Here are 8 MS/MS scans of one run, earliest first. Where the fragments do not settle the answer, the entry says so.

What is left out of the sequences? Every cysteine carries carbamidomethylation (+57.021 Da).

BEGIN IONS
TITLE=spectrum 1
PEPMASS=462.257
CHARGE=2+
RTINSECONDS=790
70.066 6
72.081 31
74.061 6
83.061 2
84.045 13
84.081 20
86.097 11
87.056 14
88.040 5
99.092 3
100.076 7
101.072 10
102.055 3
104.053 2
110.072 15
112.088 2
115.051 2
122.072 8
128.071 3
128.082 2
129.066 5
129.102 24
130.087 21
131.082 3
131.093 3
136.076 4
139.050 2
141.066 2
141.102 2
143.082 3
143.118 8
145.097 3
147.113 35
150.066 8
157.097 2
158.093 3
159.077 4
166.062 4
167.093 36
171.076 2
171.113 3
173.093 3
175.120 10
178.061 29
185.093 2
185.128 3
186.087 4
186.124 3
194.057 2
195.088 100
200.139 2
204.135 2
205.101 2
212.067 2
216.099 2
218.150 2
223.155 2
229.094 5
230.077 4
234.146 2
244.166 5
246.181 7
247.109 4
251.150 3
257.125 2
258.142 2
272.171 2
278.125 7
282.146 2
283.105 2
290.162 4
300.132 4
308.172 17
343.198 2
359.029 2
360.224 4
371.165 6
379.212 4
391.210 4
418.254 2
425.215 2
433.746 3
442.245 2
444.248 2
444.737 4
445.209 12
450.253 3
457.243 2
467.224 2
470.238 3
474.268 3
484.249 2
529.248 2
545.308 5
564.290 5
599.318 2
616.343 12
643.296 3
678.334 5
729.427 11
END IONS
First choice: GHLAANNVK
Certainty: confident, 99%
Identified fragments: 72.081 Imm-V | 84.081 Imm-K-17 | 86.097 Imm-L/I | 87.056 Imm-N | 110.072 Imm-H | 129.102 y1-18 | 130.087 y1-17 | 143.082 int. AA | 147.113 y1 | 158.093 int. AN-28 | 167.093 a2 | 185.128 int. LA | 186.087 int. AN | 195.088 b2 | 223.155 int. HL-28 | 229.094 int. NN | 246.181 y2 | 251.150 int. HL | 257.125 int. AAN | 290.162 b3-18 | 300.132 int. ANN | 308.172 b3 | 343.198 y3-17 | 360.224 y3 | 379.212 b4 | 433.746 y8^2+ | 457.243 y4-17 | 474.268 y4 | 545.308 y5 | 564.290 b6 | 599.318 y6-17 | 616.343 y6 | 678.334 b7 | 729.427 y7

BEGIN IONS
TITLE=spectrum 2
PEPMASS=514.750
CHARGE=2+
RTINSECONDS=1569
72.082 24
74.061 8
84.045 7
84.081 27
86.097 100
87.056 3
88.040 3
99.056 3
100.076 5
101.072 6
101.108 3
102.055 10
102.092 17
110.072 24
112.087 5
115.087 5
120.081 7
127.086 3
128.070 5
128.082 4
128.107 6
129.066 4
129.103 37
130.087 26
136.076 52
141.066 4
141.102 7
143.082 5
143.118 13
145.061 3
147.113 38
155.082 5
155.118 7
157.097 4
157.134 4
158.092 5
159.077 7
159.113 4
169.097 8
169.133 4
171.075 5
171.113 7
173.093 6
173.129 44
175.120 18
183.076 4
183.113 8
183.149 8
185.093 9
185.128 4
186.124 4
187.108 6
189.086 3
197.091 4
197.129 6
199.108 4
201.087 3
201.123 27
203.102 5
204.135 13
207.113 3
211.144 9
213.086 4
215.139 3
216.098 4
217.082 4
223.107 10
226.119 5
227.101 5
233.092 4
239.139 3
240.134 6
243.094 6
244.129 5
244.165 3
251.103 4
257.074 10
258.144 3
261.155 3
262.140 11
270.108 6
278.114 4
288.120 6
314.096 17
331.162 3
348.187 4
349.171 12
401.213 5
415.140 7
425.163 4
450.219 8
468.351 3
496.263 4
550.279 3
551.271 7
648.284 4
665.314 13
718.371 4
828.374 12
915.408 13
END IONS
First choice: LSYNTTSN[Deamidated]K
Certainty: confident, 98%
Identified fragments: 74.061 Imm-T | 84.081 Imm-K-17 | 86.097 Imm-L/I | 87.056 Imm-N | 101.108 Imm-K | 129.103 y1-18 | 130.087 y1-17 | 136.076 Imm-Y | 147.113 y1 | 173.129 a2 | 183.113 b2-18 | 201.123 b2 | 244.129 y2-18 | 262.140 y2 | 331.162 y3-18 | 349.171 y3 | 450.219 y4 | 551.271 y5 | 648.284 y6-17 | 665.314 y6 | 828.374 y7 | 915.408 y8

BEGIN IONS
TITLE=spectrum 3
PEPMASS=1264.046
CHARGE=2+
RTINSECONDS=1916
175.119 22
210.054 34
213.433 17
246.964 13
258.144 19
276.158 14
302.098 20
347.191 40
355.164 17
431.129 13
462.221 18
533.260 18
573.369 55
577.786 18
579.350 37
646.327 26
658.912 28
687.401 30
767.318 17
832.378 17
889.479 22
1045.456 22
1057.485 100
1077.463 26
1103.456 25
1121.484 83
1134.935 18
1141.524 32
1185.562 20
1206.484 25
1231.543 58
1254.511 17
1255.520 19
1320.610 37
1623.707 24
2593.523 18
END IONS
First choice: ASVDGEESQSTDAKPQEM[Oxidation]SADAEK at M+1
Certainty: probable, 90%
Identified fragments: 258.144 b3 | 276.158 y2 | 302.098 int. DGE | 347.191 y3 | 355.164 b4-18 | 462.221 y4 | 533.260 y5 | 767.318 y7 | 1045.456 y20-64^2+ | 1057.485 y10-64 | 1077.463 y20^2+ | 1103.456 y10-18 | 1121.484 y10 | 1206.484 b12 | 1231.543 y11-18 | 1320.610 y12 | 1623.707 y15

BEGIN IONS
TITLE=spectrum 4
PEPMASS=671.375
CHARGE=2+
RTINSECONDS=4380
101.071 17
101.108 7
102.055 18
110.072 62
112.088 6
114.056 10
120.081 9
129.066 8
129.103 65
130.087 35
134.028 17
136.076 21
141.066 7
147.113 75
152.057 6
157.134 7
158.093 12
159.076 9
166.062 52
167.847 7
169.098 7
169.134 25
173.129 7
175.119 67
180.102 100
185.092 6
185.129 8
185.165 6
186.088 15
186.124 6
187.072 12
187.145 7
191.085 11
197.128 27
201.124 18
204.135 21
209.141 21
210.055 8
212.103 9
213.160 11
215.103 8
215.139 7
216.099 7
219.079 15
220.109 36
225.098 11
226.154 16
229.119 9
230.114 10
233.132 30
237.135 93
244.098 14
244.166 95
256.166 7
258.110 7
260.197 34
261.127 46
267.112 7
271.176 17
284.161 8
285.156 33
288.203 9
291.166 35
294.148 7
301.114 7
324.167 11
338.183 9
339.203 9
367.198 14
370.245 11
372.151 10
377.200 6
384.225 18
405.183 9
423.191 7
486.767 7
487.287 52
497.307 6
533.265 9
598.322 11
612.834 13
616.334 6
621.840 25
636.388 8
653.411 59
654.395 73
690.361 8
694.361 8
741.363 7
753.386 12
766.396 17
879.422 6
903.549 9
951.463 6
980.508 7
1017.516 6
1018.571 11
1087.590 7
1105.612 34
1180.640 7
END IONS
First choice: VHSN[Deamidated]GAITSTILK
Certainty: confident, 98%
Identified fragments: 101.108 Imm-K | 110.072 Imm-H | 129.103 y1-18 | 130.087 y1-17 | 147.113 y1 | 209.141 a2 | 237.135 b2 | 260.197 y2 | 324.167 b3 | 533.265 b11-17^2+ | 598.322 b12^2+ | 612.834 y12-18^2+ | 621.840 y12^2+ | 903.549 y9 | 951.463 b10-18 | 1018.571 y10 | 1105.612 y11

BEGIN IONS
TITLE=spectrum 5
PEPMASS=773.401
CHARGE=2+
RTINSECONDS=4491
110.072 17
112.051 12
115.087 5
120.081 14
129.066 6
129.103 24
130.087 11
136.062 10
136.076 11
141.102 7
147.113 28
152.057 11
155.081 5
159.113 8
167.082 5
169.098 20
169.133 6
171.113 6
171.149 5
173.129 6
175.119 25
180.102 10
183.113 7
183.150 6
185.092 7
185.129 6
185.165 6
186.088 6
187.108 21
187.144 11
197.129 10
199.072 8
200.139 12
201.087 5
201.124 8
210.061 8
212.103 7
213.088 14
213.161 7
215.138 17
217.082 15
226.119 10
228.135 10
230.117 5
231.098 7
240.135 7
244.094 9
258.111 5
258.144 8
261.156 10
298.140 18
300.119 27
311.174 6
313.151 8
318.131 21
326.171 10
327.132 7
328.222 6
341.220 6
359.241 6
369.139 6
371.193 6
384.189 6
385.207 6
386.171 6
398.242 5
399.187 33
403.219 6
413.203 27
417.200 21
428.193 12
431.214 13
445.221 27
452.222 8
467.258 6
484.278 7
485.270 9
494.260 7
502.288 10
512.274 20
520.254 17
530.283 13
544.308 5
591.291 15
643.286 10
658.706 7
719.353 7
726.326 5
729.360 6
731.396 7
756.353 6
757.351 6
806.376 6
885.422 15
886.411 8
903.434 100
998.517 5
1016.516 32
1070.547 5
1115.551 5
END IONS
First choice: VSETIIPSQAGW[Oxidation]NK
Certainty: likely, 75%
Identified fragments: 129.103 y1-18 | 130.087 y1-17 | 147.113 y1 | 159.113 a2 | 169.098 b2-18 | 187.108 b2 | 261.156 y2 | 298.140 b3-18 | 300.119 int. SET-18 | 313.151 int. PSQ | 318.131 int. SET | 328.222 int. TII | 384.189 int. PSQA | 399.187 b4-18 | 417.200 b4 | 431.214 int. SETI | 445.221 y3-18 | 452.222 y8^2+ | 502.288 a5 | 512.274 b5-18 | 520.254 y4 | 530.283 b5 | 591.291 y5 | 643.286 int. PSQAGW[Oxidation] | 719.353 y6 | 806.376 y7 | 885.422 y8-18 | 886.411 y8-17 | 903.434 y8 | 998.517 y9-18 | 1016.516 y9

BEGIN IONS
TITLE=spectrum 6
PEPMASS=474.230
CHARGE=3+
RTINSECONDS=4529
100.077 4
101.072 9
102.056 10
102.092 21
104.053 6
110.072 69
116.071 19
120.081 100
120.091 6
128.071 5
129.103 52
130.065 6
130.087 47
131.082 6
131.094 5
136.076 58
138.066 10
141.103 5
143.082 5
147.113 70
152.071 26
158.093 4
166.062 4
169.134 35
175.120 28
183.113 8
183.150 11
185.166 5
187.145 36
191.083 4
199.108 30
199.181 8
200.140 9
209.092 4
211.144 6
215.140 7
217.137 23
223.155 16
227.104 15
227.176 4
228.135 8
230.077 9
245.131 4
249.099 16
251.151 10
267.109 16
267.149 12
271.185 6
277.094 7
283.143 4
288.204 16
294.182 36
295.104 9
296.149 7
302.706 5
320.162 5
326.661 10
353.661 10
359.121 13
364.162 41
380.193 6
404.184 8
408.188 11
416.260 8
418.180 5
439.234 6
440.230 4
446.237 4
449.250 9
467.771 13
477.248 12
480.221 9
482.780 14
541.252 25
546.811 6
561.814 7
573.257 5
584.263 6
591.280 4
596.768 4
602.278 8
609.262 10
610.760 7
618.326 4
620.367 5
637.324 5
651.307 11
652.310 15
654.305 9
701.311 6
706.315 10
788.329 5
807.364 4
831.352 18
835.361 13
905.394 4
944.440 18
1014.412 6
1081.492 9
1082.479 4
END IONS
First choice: no peptide assigned

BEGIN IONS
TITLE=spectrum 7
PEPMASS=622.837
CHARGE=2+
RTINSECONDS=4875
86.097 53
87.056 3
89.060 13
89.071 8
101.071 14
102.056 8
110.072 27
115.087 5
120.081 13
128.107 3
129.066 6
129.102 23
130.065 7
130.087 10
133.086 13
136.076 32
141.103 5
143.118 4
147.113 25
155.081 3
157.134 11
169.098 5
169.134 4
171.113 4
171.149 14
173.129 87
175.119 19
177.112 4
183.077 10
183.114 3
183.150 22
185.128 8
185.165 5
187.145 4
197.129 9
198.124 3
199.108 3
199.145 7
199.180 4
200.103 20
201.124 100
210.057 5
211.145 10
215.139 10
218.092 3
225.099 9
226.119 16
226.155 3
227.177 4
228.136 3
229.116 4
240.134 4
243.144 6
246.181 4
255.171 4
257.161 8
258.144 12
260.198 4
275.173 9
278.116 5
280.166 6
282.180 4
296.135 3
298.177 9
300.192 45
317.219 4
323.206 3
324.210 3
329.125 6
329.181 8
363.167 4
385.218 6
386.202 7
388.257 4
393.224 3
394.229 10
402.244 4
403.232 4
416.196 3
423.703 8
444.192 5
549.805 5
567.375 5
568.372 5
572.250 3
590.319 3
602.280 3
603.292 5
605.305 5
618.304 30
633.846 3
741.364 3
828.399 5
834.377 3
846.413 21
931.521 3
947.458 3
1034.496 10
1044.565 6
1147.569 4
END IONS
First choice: TVVVPQW[Dioxidation]QQK
Certainty: probable, 85%
Identified fragments: 101.071 Imm-Q | 129.102 y1-18 | 130.087 y1-17 | 147.113 y1 | 173.129 a2 | 183.114 b2-18 | 201.124 b2 | 257.161 y2-18 | 258.144 y2-17 | 275.173 y2 | 282.180 b3-18 | 300.192 b3 | 385.218 y3-18 | 386.202 y3-17 | 403.232 y3 | 444.192 int. PQW[Dioxidation] | 572.250 int. PQW[Dioxidation]Q | 603.292 y4-18 | 846.413 y6

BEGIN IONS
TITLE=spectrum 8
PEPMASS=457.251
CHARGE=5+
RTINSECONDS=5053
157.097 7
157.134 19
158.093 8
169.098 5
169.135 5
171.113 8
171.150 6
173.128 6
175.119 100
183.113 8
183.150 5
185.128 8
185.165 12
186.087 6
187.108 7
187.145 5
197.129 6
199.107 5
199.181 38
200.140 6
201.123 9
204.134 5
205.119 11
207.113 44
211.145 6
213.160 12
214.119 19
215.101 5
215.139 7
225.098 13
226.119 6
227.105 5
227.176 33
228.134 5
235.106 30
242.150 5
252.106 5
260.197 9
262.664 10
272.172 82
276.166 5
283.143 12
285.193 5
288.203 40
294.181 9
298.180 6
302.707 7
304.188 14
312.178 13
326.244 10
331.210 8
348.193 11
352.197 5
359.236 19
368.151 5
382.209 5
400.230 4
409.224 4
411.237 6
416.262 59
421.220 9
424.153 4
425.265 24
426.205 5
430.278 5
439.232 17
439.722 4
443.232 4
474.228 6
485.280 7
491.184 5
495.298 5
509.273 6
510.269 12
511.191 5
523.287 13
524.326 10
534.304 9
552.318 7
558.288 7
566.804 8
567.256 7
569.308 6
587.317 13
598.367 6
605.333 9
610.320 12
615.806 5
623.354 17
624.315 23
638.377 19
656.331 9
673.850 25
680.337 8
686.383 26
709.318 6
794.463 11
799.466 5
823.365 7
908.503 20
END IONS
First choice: LTHSIAVGGVVDSHNGVNVLHR at M+1
Certainty: confident, 99%
Identified fragments: 158.093 y1-17 | 175.119 y1 | 187.145 a2 | 197.129 b2-18 | 214.119 int. VGG | 215.139 b2 | 228.134 int. AVG | 262.664 y4^2+ | 312.178 y2 | 352.197 b3 | 411.237 a4 | 421.220 b4-18 | 425.265 y3 | 439.232 b4 | 523.287 y9^2+ | 524.326 y4 | 534.304 b5-18 | 552.318 b5 | 558.288 y10-17^2+ | 566.804 y10^2+ | 605.333 b6-18 | 615.806 y11-17^2+ | 623.354 b6 | 624.315 y11^2+ | 638.377 y5 | 673.850 y12^2+ | 794.463 y7 | 908.503 y8

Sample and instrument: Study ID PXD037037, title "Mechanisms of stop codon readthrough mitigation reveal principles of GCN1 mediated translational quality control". Organisms in this study: Caenorhabditis elegans and Homo sapiens. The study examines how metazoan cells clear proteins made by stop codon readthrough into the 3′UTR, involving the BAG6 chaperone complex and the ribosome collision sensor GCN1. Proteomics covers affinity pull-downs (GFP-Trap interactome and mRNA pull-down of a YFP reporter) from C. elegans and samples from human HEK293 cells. Digest: trypsin. How were the spectra acquired? On Q Exactive HF, using HCD.